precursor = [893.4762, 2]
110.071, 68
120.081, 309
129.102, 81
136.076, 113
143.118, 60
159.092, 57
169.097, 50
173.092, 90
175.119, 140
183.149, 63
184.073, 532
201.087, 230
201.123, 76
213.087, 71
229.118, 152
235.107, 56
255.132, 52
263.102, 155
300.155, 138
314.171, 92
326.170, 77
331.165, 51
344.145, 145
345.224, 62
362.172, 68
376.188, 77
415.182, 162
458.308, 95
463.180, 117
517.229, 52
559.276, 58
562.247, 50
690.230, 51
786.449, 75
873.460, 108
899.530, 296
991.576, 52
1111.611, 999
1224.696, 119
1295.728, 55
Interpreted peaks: no ion series assigned
Top hit: no confident match
Neutral mass: 1784.938 Da

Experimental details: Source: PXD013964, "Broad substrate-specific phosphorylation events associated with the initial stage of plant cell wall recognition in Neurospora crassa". The specimen is from Neurospora crassa. Recorded for this sample: strain: FGSC 2489; genotype: wild type; medium: Vogel's salts, pre-grown on 2% sucrose; treatment: glucomannodextrins; dose: 2 mM; time: 2 minute. Digest: trypsin. Data acquired on Q Exactive.